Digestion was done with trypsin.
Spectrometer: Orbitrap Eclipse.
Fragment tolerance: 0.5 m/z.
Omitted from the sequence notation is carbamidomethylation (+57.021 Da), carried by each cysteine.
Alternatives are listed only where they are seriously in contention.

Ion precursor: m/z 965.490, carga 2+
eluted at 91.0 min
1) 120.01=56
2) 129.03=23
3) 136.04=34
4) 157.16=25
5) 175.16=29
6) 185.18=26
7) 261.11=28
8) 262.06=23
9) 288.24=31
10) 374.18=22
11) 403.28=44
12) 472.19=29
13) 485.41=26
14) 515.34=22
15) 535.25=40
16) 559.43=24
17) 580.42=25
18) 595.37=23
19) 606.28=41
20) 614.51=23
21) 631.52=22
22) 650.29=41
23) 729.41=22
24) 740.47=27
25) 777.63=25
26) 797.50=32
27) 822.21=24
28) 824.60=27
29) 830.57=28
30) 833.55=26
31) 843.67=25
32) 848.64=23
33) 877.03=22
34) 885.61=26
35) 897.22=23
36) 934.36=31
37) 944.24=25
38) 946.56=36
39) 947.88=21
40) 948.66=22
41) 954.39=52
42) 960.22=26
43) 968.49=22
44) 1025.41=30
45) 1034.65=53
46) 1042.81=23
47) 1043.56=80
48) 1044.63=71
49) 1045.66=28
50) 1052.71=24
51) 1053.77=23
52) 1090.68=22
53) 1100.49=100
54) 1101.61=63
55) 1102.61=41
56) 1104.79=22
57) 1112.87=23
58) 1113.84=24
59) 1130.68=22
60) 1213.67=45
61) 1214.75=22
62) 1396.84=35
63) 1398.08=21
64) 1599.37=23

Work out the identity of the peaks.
{"y5": 535.25, "y6 +A": 606.28, "y9 +PGW": 946.56, "y10 +P": 1043.56, "y11 +G": 1100.49, "y12 +L": 1213.67, "b2 +AL": 185.18, "b4 +FA": 403.28, "b8": 830.57, "y3-17": 374.18, "b5-18": 472.19, "a2": 157.16, "Imm-F": 120.01, "y11 isotope": 1101.61, "y12 isotope": 1214.75}

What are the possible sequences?
- ALFASLNLGPPGWAGSEDK | near certain, 99%

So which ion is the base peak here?
m/z 1100.49, ion y11, the last 11 residues (GPPGWAGSEDK), charge 1+.

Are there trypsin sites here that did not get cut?
No, none.

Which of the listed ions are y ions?
y5, y6, y9, y10, y11 and y12.

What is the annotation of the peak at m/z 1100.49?
Assignment for m/z 1100.49: y11, i.e. the last 11 residues (GPPGWAGSEDK), charge 1+.